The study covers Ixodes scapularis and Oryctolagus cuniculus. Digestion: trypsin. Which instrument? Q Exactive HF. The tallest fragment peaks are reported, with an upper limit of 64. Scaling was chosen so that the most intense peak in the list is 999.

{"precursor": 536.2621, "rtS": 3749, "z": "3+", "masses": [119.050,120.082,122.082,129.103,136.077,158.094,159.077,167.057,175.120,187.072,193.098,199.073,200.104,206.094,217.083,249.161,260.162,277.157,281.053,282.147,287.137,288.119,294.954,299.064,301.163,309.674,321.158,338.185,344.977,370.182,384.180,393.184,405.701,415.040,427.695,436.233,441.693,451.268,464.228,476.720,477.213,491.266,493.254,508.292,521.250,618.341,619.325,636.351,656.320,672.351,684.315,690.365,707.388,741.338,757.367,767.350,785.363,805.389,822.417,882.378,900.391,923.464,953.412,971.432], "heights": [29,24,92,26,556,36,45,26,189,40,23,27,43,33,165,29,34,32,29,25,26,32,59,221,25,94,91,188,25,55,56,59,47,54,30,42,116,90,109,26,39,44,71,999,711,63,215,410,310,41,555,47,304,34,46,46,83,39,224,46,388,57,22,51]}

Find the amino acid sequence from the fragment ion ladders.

The neutral mass of the precursor (m/z 536.2621, 3+) is 1605.764 Da.

The y series goes from the C-terminus, and its starting value is water plus a proton (19.018):
y1 175.120: +156.102 = R
y2 338.185: +163.065 = Y
y3 451.268: +113.083 = L/I
y4 508.292: +57.024 = G
y5 636.351: +128.059 = Q
y6 707.388: +71.037 = A
y7 822.417: +115.029 = D
y8 923.464: +101.047 = T
Whole peptide (MH+) minus the last y ion: 683.31 = a gap (residues unknown)

From a start of one proton (1.007), the b ions read from the N-terminal end:
b? 301.163: +300.156 = a gap (residues unknown)
b? 464.228: +163.065 = Y
b? 521.250: +57.022 = G
b? 684.315: +163.065 = Y
b? 785.363: +101.048 = T
b? 900.391: +115.028 = D
b? 971.432: +71.041 = A

These steps get as far as <gap 300.156>YGYTDAQGLYR, leaving the gaps open. L stands for leucine or isoleucine, which have the same mass.

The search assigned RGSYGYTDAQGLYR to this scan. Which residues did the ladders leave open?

Gap 300.156 -> RGS (300.155)
The whole peptide comes to 1605.754 Da, against 1605.764 measured.

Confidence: very high, 99%
Peak labels:
ion	m/z
imm. Y	136.077
y1-NH3	158.094
internal DA-CO	159.077
y1	175.120
internal DA	187.072
internal TD-H2O	199.073
internal AQ	200.104
internal TD	217.083
internal LY-CO	249.161
internal LY	277.157
internal TDA	288.119
b3	301.163
y2-NH3	321.158
y2	338.185
b7-H2O++	384.180
b7++	393.184
a4	436.233
b8-H2O++	441.693
y3	451.268
b4	464.228
b9-H2O++	477.213
y4-NH3	491.266
a5	493.254
y4	508.292
b5	521.250
y5-NH3	619.325
y5	636.351
a6	656.320
b6	684.315
y6-NH3	690.365
y6	707.388
a7	757.367
b7-H2O	767.350
b7	785.363
y7-NH3	805.389
y7	822.417
b8-H2O	882.378
b8	900.391
y8	923.464
b9-H2O	953.412
b9	971.432